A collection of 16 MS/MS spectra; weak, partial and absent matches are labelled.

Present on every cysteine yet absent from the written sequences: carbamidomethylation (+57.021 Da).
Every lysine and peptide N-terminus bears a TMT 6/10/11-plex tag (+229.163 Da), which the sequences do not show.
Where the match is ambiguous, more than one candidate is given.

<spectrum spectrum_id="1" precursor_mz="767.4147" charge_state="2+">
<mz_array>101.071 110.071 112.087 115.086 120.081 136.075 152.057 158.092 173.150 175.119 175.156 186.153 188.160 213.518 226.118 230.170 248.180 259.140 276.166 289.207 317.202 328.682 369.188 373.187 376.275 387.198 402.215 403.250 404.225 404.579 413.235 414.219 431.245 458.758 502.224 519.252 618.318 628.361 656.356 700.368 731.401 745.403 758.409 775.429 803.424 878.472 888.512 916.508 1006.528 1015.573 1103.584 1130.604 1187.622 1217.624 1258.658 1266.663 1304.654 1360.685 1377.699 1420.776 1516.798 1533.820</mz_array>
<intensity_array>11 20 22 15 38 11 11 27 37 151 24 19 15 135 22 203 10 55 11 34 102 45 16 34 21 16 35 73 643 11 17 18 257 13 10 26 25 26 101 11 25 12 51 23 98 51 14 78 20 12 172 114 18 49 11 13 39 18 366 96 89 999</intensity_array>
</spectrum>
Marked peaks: none made
Peptide matches: no confident match

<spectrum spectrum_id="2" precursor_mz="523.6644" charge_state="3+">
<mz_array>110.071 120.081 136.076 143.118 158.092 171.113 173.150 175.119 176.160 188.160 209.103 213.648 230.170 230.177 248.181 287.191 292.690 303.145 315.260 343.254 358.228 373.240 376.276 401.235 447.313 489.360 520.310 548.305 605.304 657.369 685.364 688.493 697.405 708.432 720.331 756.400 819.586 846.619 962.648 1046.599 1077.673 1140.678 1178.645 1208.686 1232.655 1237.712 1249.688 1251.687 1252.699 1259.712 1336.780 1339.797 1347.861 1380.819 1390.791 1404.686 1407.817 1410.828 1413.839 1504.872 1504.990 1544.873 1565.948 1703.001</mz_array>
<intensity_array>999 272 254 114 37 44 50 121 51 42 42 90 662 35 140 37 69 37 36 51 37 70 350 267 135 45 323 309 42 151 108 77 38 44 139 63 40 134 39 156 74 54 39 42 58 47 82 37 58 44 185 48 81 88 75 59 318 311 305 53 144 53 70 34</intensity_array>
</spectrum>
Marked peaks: none made
Peptide matches: no reliable match

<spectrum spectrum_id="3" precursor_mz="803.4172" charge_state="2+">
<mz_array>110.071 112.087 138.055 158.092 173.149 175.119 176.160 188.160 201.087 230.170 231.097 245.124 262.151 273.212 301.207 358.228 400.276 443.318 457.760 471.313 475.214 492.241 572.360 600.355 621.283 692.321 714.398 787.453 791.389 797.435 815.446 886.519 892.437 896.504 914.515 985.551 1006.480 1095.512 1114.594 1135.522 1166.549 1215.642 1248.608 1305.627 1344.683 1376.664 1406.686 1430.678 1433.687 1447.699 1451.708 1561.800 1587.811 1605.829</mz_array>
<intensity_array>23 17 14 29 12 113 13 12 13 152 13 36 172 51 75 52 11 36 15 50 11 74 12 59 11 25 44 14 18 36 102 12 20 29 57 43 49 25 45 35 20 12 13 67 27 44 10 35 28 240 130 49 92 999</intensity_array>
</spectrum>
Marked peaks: none made
Peptide matches: unassigned

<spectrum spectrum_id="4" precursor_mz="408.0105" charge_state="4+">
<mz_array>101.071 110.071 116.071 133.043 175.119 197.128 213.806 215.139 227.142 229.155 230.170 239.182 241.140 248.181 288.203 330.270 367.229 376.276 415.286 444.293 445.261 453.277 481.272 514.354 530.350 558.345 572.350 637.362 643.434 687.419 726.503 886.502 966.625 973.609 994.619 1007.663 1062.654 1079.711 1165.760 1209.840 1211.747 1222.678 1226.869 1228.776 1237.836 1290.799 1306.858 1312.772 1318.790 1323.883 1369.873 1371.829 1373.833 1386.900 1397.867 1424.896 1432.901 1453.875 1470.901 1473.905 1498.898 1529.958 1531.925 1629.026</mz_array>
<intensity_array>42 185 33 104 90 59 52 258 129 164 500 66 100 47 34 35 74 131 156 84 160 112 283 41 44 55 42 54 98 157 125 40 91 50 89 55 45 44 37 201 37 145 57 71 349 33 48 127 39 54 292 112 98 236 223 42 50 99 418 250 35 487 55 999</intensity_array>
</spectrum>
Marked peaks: none made
Peptide matches: unassigned

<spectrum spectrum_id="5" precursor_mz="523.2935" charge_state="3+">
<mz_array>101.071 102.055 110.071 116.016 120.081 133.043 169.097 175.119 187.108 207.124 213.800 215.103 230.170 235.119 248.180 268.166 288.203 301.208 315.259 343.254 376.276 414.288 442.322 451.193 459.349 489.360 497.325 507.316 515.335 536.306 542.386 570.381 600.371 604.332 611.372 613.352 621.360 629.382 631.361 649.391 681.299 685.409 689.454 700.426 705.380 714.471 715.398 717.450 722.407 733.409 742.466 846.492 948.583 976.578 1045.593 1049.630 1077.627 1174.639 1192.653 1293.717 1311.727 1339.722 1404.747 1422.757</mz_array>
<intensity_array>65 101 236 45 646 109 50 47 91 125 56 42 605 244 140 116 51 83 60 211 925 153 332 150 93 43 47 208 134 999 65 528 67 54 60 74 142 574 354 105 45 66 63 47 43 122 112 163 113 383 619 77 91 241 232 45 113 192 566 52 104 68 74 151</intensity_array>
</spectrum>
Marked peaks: none made
Peptide matches: unassigned

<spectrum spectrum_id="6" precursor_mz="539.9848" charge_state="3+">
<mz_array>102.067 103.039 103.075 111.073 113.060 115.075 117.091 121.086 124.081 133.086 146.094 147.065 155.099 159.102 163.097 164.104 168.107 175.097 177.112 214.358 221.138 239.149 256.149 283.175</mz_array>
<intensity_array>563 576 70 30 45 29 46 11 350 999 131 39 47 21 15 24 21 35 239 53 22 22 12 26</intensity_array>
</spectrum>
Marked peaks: none made
Peptide matches: no reliable match

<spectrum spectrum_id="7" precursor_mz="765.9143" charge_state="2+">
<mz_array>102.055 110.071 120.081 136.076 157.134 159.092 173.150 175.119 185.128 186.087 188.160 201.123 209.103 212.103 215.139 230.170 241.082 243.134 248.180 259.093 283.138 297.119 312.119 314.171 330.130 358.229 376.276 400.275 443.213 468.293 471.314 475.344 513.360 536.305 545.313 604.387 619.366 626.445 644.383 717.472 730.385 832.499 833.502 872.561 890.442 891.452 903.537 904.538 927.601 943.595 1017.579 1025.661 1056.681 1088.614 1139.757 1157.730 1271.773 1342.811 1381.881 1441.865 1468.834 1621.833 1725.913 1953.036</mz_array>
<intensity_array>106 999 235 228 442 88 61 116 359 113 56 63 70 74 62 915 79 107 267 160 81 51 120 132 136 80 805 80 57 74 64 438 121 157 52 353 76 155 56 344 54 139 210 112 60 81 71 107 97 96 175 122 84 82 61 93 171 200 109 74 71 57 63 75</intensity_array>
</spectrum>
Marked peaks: none made
Peptide matches: no reliable match

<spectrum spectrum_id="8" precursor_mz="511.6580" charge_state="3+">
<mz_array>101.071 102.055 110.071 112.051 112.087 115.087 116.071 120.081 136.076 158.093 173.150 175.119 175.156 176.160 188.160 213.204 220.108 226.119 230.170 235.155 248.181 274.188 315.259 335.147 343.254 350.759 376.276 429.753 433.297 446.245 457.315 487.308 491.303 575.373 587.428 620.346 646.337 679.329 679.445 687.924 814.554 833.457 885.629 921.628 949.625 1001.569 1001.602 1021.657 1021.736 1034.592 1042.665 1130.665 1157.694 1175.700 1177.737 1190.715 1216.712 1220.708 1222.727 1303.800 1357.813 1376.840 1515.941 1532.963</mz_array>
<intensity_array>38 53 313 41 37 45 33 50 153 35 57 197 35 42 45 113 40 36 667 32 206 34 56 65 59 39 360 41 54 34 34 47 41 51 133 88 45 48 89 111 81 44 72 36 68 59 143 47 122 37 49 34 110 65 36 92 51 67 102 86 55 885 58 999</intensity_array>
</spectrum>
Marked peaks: y1 +K = 376.28, y2 +D = 491.30, y3 +E = 620.35, y5 +NV = 833.46, y6 +K = 1190.72, b1 +I = 343.25, b2(2+) +K = 350.76, b3 +N = 814.55, b4(2+) +V = 457.32, b5 +E = 1042.67, b6 +D = 1157.69, a1 = 315.26, p = 1532.96, Imm-E = 102.06, tag ion = 230.17
Peptide matches: {"IKNVEDK": "moderate", "KLVNEDK": "very low"}
More than one peptide fits the precursor and some of the fragments.

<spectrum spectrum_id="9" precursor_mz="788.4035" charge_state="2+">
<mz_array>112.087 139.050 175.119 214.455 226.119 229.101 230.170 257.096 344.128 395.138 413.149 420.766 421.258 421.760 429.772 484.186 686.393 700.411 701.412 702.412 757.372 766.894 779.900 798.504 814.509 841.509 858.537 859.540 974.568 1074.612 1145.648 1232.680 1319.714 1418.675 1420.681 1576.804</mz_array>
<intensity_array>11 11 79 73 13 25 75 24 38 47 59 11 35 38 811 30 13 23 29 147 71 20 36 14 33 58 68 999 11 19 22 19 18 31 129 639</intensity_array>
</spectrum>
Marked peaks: none made
Peptide matches: unknown

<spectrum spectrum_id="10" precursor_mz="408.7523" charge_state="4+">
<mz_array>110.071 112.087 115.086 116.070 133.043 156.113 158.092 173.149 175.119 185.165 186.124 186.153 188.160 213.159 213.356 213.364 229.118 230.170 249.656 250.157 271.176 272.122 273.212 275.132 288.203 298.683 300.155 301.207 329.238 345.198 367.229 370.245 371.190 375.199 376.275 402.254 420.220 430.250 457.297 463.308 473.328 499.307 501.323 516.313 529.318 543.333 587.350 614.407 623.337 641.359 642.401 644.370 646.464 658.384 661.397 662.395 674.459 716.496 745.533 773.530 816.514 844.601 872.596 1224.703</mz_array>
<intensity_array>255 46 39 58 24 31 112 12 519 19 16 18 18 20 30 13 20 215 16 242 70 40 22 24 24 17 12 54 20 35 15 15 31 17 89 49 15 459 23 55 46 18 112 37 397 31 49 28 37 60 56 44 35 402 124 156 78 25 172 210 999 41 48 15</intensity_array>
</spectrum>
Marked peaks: y1 +K = 376.28, y2 +S = 463.31, y3 +C = 623.34, b2 +KS = 674.46, b3 +V = 773.53, b4 +V = 872.60, a2 = 646.46, a3 = 745.53, a4 = 844.60, Imm-H = 110.07, Imm-C(cam) = 133.04, tag ion = 230.17
Peptide matches: {"KSVVHCSK": "high"}
Chemical formula: C63[13C]12H129N16[15N]3O18S | Share of listed intensity explained: 21% | Bonds covered: 6 of 7

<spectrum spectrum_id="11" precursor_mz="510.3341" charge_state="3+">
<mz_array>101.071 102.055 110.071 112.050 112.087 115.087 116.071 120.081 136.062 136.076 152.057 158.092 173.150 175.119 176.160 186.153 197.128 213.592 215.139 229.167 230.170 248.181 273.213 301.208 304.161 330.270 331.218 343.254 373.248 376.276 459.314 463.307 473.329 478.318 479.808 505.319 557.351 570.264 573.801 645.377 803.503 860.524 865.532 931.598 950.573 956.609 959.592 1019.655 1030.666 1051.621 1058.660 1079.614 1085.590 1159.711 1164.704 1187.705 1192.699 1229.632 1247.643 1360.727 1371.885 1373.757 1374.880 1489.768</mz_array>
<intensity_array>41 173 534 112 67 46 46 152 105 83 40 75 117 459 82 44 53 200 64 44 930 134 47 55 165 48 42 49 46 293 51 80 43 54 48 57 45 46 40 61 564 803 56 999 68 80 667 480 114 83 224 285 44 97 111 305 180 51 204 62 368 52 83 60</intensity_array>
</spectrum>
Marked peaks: none made
Peptide matches: no reliable match

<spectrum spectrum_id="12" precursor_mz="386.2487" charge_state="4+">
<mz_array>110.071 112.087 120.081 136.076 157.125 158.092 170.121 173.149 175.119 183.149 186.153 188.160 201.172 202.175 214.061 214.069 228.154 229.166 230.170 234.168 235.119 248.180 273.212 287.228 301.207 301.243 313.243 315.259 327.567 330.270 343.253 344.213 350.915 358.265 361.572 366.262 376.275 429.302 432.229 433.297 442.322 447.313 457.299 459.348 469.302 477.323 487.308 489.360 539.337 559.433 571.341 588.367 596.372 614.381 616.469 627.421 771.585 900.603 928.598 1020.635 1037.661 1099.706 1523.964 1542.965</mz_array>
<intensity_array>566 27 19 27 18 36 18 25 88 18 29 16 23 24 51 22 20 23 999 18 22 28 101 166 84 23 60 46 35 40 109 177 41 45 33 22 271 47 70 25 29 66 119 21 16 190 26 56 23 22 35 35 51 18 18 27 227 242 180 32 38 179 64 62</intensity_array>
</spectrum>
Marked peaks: y1 +K = 376.28, y2 +T = 477.32, y3 +H = 614.38, b1 +N = 344.21, b2 +I = 457.30, b3 +N = 571.34, b4 +K = 928.60, y1-H2O = 358.27, y3-H2O = 596.37, a2 = 429.30, a4 = 900.60, Imm-H = 110.07, tag ion = 230.17
Peptide matches: {"NINKHTK": "very high"}
Chemical formula: C60[13C]12H123N16[15N]3O17 | Share of listed intensity explained: 56% | Bonds covered: 6 of 6

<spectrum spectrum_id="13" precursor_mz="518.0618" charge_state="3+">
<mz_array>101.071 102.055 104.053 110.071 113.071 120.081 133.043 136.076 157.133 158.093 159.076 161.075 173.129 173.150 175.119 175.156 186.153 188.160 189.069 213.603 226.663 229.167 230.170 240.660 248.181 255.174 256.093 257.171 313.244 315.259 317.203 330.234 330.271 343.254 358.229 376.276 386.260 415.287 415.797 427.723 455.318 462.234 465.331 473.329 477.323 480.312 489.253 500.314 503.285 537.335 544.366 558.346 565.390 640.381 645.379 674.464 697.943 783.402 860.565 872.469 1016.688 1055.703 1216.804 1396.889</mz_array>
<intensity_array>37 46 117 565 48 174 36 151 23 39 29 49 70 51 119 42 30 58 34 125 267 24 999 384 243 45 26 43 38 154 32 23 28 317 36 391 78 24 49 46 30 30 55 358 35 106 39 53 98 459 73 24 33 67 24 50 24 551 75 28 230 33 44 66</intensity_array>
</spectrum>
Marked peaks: none made
Peptide matches: unassigned

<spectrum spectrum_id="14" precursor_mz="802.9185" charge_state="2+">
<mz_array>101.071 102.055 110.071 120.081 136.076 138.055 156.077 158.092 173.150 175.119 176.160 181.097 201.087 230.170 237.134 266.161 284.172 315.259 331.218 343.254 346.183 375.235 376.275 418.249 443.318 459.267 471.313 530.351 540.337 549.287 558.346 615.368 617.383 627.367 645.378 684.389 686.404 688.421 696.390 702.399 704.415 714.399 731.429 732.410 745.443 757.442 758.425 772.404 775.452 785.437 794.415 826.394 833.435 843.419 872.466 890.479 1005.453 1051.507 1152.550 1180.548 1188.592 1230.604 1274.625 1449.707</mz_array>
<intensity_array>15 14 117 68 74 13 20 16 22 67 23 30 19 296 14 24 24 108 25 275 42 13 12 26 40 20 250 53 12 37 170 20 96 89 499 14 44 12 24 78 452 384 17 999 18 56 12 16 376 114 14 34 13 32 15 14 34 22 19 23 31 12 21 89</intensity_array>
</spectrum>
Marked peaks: y1 +R = 175.12, y3 +LS = 375.24, y7 = 833.44, y11 = 1274.63, b1 +T = 331.22, b2 +S = 418.25, b5 +PQE = 772.40, b9 = 1230.60, y1-NH3 = 158.09, Imm-Q = 101.07, Imm-E = 102.06, tag ion = 230.17
Peptide matches: {"TSPQELSEELSR": "low"}

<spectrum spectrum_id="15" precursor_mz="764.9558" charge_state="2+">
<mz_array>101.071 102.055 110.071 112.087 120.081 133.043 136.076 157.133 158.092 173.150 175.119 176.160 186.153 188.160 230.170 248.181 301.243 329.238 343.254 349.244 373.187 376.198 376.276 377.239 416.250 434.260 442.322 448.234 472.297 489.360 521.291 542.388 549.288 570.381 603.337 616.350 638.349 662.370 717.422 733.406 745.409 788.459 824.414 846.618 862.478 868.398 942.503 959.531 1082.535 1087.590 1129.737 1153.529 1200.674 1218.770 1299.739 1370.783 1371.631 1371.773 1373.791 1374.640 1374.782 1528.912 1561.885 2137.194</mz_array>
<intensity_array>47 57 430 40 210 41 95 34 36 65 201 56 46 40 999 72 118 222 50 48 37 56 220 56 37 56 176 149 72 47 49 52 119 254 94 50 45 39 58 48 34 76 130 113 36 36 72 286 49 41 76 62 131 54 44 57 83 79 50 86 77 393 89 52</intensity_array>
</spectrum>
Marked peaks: y1 +R = 175.12, y8 = 862.48, y9 +P = 959.53, y10 +Q = 1087.59, y11 +L = 1200.67, b1 +V = 329.24, b2 +L = 442.32, b3 +Q = 570.38, y1-NH3 = 158.09, y9-NH3 = 942.50, a1 = 301.24, a3 = 542.39, p = 1528.91, Imm-Q = 101.07, Imm-R-NH3 = 112.09, Imm-Y = 136.08, tag ion = 230.17
Peptide matches: {"VLQPPSILYGGR": "high"}
Chemical formula: C68[13C]4H118N17[15N]O18 | Share of listed intensity explained: 47% | Bonds covered: 5 of 11

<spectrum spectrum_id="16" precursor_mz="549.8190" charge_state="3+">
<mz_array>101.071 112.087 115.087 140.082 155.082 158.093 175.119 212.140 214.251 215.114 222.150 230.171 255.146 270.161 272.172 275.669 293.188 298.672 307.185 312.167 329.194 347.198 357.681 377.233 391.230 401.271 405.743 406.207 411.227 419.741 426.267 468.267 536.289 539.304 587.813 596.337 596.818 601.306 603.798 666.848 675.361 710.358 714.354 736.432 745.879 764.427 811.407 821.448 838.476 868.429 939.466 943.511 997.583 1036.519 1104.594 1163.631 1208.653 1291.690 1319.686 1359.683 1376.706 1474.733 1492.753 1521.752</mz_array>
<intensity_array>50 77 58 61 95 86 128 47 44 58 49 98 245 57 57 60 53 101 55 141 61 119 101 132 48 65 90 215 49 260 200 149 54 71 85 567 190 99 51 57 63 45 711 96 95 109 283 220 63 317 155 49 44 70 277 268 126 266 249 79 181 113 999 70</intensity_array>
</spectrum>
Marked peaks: none made
Peptide matches: no confident match

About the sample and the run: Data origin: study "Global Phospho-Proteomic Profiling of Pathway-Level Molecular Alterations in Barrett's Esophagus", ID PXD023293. The sample was taken from Homo sapiens. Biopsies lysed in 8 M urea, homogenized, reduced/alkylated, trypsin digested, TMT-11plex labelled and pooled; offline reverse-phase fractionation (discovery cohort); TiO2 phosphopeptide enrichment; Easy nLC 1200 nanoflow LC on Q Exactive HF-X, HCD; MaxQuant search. Proteolysis: trypsin. Note that the instrument was Q Exactive HF-X. Where isotope peaks gave a fragment's charge, it was converted to its singly charged m/z.